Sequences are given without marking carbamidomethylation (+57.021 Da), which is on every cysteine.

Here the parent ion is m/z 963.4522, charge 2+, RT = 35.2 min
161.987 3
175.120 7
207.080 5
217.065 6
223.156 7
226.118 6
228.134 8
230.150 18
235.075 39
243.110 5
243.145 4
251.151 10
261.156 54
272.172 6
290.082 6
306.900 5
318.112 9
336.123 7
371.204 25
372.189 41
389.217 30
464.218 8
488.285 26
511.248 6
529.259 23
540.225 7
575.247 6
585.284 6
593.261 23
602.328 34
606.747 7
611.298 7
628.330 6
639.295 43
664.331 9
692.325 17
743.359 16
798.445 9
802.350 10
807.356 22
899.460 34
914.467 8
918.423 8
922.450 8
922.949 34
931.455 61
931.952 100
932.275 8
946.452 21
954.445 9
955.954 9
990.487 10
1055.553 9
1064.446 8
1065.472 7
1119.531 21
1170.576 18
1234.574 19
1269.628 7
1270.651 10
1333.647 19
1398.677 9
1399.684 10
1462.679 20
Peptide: M[+15.9949]STKEVDEQM[+15.9949]LNVQNK
Confidence: 70%
Runners-up: M[+15.9949]STKEVDEQM[+15.9949]INVQNK (30%)
Interpreted peaks for the first candidate: a2 = 207.080 | b2-H2O = 217.065 | internal LN = 228.134 | internal TK = 230.150 | b2 = 235.075 | internal QN = 243.110 | y2-H2O = 243.145 | y2 = 261.156 | b3-H2O = 318.112 | b3 = 336.123 | y3-H2O = 371.204 | y3-NH3 = 372.189 | y3 = 389.217 | b4 = 464.218 | y4 = 488.285 | b5-CH4SO = 529.259 | b5-H2O = 575.247 | b5 = 593.261 | y5 = 602.328 | b6-CH4SO = 628.330 | a6 = 664.331 | b6 = 692.325 | b7-CH4SO = 743.359 | y7-CH4SO = 798.445 | b7 = 807.356 | p-CH4SO^2+ = 931.455 | p-CH4SO^2+ M+1 = 931.952 | p-H2O^2+ = 954.445 | y8 = 990.487 | y9-CH4SO = 1055.553 | b9 = 1064.446 | y9 = 1119.531 | y10-CH4SO = 1170.576 | y10 = 1234.574 | y11 = 1333.647 | y12 = 1462.679

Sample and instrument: Protease used: trypsin. The spectra were recorded on Q Exactive.